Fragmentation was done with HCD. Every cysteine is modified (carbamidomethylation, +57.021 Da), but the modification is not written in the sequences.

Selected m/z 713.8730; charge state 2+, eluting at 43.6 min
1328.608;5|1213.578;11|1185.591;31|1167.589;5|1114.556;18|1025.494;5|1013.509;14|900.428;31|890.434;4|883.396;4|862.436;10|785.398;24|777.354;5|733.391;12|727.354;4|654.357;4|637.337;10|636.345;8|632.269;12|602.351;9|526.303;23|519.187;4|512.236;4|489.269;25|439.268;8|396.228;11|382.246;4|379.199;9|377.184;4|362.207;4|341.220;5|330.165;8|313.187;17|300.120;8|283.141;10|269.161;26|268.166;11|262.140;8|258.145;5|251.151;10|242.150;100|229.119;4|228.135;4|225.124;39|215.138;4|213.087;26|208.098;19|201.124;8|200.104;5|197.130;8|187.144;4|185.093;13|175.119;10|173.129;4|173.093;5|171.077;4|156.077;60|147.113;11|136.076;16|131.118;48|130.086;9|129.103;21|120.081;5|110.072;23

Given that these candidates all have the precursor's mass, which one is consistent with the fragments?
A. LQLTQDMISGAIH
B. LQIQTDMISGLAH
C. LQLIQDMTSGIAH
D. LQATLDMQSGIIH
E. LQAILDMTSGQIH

LQATLDMQSGIIH, option D. Looking at matched b and y ions, we get 4 for A, 3 for B, 3 for C, 13 for D and 6 for E.

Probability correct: 99%
Ions assigned:
Imm-H	110.072
y1	156.077
int. AT	173.093
int. TL-CO	187.144
int. TL-H2O	197.130
int. QA	200.104
int. LD-CO	201.124
int. TL	215.138
b2-NH3	225.124
int. LD	229.119
b2	242.150
y2-H2O	251.151
int. SGI	258.145
y2	269.161
b3	313.187
int. TLD	330.165
y3	382.246
b4-H2O	396.228
y4	439.268
y5	526.303
y6-H2O	636.345
y6-NH3	637.337
y6	654.357
y7	785.398
y8-NH3	883.396
y8	900.428
y9	1013.509
y10	1114.556
y11-H2O	1167.589
y11	1185.591
Likely co-fragmented peptide: PDSTYEMIGGLDK (2+, m/z 713.33): y1 147.113, b2 213.087, y2 262.140, b3 300.120, y5 489.269, y6 602.351, y7 733.391, y8 862.436, y9 1025.494, y11 1213.578, y12 1328.608